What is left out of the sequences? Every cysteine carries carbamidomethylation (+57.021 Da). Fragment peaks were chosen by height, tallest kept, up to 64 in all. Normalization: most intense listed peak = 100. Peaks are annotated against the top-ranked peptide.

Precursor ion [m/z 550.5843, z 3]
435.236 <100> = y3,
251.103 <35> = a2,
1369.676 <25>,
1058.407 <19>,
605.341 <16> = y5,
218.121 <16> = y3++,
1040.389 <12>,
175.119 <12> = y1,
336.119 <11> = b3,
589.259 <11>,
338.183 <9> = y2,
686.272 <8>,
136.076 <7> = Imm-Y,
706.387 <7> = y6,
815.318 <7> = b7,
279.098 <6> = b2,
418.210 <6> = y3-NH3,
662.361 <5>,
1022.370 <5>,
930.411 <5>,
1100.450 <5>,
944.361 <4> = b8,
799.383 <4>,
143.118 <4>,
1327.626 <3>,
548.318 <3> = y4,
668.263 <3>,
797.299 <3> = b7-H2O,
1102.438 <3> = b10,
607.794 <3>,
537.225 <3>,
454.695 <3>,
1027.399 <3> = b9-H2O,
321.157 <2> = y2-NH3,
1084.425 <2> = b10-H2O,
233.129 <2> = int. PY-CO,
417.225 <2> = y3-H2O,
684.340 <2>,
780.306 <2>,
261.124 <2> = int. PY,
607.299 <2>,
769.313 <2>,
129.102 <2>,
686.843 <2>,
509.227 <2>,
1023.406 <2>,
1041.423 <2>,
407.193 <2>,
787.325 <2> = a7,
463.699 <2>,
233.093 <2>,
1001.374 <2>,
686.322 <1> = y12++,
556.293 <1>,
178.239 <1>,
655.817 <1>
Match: DYGVLNEETGIPYR and an aluminium ion in place of three protons (+23.958 Da), position not fixed by the fragments [90%]
Taxon: Trichoplusia ni
Observed mass: 1648.731 Da

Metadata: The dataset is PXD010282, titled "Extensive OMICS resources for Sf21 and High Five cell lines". Species listed for the study: Spodoptera frugiperda and Trichoplusia ni. Experimental condition: strain: High Five; material: cells; extract: tryptic peptides, high pH reversed-phase prefractionated; method: MaxQuant Andromeda peak list, HCD FTMS. Cleaved with trypsin. Where isotope peaks gave a fragment's charge, it was converted to its singly charged m/z.